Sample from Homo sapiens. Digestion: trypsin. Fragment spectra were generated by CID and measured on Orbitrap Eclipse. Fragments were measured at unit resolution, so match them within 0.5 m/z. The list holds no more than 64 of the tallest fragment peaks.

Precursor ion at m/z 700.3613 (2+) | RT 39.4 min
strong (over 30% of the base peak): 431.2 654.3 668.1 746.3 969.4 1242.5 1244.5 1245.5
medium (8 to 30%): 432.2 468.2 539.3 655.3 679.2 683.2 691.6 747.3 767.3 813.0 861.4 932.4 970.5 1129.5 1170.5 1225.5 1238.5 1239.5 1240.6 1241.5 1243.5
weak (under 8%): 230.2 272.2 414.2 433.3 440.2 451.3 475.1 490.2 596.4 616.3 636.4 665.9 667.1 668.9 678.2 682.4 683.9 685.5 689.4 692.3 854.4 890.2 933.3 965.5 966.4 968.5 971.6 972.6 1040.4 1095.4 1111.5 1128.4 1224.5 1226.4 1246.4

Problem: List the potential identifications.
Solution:
* [TMTpro]-YADLSDAANR 0.99

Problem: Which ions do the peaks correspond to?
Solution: 414.2 y4-NH3 | 431.2 y4 | 432.2 y4 iso1 | 440.2 a1 | 468.2 b1 | 539.3 b2 | 616.3 y6-NH3 | 654.3 b3 | 655.3 b3 iso1 | 691.6 p-H2O²⁺ | 746.3 y7 | 747.3 y7 iso1 | 767.3 b4 | 854.4 b5 | 861.4 y8 | 932.4 y9 | 933.3 y9 iso1 | 969.4 b6 | 970.5 b6 iso1 | 1040.4 b7 | 1111.5 b8 | 1225.5 b9 | 1226.4 b9 iso1

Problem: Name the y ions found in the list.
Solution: y4, y7, y8 and y9.